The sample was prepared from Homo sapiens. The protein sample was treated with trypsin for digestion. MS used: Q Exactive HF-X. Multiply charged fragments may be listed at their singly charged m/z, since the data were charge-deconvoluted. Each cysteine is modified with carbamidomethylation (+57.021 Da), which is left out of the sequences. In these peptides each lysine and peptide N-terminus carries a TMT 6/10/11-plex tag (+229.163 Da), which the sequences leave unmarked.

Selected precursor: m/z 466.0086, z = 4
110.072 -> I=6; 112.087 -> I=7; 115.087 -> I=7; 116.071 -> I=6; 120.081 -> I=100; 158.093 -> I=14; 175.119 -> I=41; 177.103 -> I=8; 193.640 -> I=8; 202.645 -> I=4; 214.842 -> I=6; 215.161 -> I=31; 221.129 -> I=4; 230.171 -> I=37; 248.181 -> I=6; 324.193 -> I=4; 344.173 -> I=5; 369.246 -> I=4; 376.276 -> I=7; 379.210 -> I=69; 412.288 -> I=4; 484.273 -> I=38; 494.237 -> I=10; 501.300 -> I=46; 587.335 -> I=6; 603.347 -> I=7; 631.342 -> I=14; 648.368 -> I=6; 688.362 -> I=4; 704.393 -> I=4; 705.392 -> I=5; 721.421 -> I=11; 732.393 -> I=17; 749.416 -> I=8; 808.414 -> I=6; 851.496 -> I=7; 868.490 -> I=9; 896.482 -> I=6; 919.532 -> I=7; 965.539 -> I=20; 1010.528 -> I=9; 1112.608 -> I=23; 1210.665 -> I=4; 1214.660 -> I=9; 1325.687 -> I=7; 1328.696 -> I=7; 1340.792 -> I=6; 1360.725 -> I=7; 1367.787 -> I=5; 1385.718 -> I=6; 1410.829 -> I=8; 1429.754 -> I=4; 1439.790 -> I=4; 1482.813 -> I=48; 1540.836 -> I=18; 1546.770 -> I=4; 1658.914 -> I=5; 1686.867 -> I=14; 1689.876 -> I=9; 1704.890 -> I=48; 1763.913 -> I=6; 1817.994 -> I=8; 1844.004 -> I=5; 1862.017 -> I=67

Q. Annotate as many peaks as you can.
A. 120.081 Imm-F, 379.210 y3, 1482.813 b8, 501.300 b2, 175.119 y1, 484.273 b2-NH3, 230.171 whole tag, 1112.608 y7, 965.539 y6, 732.393 b4-NH3, 158.093 y1-NH3, 631.342 b3-NH3, 721.421 a4, 494.237 y4, 868.490 a5, 1010.528 b6, 193.640 b1^2+, 749.416 b4, 112.087 Imm-R-NH3, 1360.725 y9, 851.496 y5, 896.482 b5, 587.335 int(NKD), 648.368 b3, 1367.787 b7

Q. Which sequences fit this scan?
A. RDFTFNKDGFR
Estimated probability: 99%